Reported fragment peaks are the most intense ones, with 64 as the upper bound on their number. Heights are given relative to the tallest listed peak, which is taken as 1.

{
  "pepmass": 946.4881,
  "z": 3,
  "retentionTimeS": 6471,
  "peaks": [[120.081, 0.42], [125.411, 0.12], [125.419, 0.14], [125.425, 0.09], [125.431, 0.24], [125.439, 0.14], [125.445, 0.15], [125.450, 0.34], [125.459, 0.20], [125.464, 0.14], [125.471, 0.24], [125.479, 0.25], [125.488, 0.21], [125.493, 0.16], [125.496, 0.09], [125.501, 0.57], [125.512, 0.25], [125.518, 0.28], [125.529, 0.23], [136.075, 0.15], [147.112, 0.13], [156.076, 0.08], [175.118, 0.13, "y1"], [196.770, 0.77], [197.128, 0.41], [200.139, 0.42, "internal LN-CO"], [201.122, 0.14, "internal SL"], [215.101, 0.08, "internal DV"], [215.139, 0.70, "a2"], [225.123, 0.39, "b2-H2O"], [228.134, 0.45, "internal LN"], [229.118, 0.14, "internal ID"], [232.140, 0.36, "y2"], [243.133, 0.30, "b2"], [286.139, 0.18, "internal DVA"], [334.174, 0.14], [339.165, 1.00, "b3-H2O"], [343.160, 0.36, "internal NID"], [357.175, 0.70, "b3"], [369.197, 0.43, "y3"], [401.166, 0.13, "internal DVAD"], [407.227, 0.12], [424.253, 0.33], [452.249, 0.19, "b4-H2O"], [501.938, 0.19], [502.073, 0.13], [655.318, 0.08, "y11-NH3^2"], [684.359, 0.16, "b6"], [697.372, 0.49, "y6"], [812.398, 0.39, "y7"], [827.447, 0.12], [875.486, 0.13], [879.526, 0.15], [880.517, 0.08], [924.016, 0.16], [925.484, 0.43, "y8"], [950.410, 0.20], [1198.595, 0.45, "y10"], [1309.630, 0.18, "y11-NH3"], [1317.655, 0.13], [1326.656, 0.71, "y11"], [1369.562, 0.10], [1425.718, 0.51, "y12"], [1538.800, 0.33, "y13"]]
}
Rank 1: ELNIDVADVESLLVQC(cam)ILDNTIHGR via the M+1 peak
Match probability: 90%
Also possible: none found
Monoisotopic mass: 2835.4437 Da; Intensity explained: 56%; Bonds covered: 13 of 24; From protein: COP9 signalosome complex subunit 2 (COPS2, P61201); Position in protein: 377-401; Taxon: Homo sapiens

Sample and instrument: The sample material stems from Homo sapiens. Digestion protease: trypsin. The data were collected using HCD fragmentation.